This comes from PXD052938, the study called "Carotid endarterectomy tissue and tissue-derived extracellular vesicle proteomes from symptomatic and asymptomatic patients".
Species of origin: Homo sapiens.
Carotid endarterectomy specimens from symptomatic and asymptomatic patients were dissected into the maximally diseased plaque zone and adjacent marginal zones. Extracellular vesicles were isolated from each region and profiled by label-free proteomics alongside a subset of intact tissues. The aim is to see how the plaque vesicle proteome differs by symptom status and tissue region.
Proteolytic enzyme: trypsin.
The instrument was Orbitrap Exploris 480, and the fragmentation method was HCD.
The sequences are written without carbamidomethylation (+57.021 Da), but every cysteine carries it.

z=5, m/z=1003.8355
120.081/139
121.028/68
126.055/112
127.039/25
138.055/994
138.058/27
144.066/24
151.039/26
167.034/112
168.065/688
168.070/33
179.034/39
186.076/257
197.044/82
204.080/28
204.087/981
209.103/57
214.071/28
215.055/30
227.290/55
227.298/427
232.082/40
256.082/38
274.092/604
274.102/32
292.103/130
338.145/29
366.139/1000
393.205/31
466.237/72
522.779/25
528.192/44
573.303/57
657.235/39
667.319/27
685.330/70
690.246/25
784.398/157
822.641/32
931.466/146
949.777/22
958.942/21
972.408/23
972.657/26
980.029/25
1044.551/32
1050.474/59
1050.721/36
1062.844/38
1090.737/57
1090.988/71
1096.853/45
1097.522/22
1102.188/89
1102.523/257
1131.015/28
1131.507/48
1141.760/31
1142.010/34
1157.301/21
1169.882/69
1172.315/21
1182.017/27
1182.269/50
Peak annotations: {"120.081": "F immonium", "138.055": "oxonium HexNAc fragment", "144.066": "oxonium HexNAc fragment", "168.065": "oxonium HexNAc-2H2O", "186.076": "oxonium HexNAc-H2O", "204.087": "oxonium HexNAc", "209.103": "b2", "274.092": "oxonium NeuAc-H2O", "274.102": "internal-TDG", "292.103": "oxonium NeuAc", "338.145": "b3", "366.139": "oxonium HexHexNAc", "466.237": "b8++", "522.779": "b9++", "528.192": "oxonium Hex2HexNAc", "573.303": "b10++", "657.235": "oxonium HexHexNAcNeuAc", "667.319": "b6-H2O", "685.330": "b6", "784.398": "b7", "931.466": "b8", "1044.551": "b9", "1102.188": "Y1+++", "1102.523": "Y1+++ M+1", "1169.882": "Y2+++"}
Top hit: HAELSFVFLTDGVTGN(+1913.68)DSLHESAHSM(+15.99)RK
ID confidence: 0.90
Mods: an N-glycan of composition HexNAc4Hex5NeuAc1 on N16 and oxidation on M26 | Precursor mass error: -0.6 ppm | Explained intensity: 75% | Bonds covered: 7 of 27 | Taxon: Homo sapiens | Precursor neutral mass: 5014.141 Da | Residues the ladder does not order: H1-A2, L4-F6, D11-K28